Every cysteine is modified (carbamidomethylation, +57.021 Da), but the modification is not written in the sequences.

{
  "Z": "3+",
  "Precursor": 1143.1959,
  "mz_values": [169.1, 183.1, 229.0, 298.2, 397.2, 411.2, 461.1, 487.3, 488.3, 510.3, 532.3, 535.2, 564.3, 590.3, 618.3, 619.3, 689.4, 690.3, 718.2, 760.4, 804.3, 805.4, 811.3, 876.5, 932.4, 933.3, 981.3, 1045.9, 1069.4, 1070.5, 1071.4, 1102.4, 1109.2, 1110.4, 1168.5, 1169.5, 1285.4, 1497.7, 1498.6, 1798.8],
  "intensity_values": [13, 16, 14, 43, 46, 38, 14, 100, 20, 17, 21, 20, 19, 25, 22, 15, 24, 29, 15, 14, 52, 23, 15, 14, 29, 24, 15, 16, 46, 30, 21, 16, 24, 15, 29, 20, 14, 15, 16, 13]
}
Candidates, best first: {"LPAEVYSVSYDLEYGQ(+0.98)DSLEVHQDAMPAGSR": "80%"}
Ions assigned: 183.1 = a(2), 411.2 = b(4), 487.3 = y(5), 488.3 = y(5) M+1, 510.3 = b(5), 535.2 = y(10)^2+, 618.3 = y(6), 689.4 = y(7), 760.4 = b(7), 804.3 = y(8), 805.4 = y(8) M+1, 932.4 = y(9), 981.3 = y(18)^2+, 1045.9 = y(19)^2+, 1069.4 = y(10), 1070.5 = y(10) M+1, 1102.4 = y(20)^2+, 1168.5 = y(11), 1169.5 = y(11) M+1, 1285.4 = y(23)^2+, 1497.7 = y(14), 1498.6 = y(14) M+1, 1798.8 = y(17)

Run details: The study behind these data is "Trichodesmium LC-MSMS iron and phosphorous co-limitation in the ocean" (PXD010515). The sample was obtained from Trichodesmium erythraeum IMS101. Experimental condition: strain: IMS101. The proteins had been digested by trypsin. The mass spectrometer was Orbitrap Fusion. Fragment masses are of low resolution, good to about 0.5 m/z.